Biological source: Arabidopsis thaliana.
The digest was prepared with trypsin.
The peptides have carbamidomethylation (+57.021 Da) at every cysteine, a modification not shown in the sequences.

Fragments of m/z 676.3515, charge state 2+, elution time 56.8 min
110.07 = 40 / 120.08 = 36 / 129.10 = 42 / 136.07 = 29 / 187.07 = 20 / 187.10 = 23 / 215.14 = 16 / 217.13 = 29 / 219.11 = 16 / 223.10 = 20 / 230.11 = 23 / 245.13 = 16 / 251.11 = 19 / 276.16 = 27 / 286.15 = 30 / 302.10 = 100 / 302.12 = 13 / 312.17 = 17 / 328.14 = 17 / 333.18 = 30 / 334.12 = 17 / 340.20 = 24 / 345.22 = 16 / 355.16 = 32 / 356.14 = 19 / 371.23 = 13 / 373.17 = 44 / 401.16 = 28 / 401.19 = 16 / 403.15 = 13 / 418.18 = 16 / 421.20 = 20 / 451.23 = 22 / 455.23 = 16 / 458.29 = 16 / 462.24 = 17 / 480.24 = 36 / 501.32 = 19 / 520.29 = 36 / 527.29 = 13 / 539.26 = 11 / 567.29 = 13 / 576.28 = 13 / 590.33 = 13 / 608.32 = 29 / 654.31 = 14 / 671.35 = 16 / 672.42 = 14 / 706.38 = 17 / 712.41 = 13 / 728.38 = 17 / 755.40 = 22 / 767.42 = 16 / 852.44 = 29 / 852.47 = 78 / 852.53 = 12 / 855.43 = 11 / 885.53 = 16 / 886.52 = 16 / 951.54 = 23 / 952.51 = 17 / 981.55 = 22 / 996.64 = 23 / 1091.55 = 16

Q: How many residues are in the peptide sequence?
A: It has 12 residues.

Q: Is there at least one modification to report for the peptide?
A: No modifications to list.

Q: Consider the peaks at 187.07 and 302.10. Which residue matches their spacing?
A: The spacing comes out at 115.03. That corresponds to aspartate (D), residue mass 115.03.

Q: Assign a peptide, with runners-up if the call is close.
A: ADDVVPFKFGEK
ID confidence: confident, 99%

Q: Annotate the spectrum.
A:
120.08,F immonium
129.10,y1-H2O
187.07,b2
302.10,b3
333.18,y3
462.24,y4-H2O
480.24,y4
520.29,internal PFKF
590.33,y5-H2O
755.40,y6
852.47,y7
855.43,b8-NH3
951.54,y8

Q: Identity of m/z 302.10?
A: The peak at m/z 302.10 belongs to b3, i.e. the first 3 residues (ADD), charge 1+.

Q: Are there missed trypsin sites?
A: After K8; 1 in total.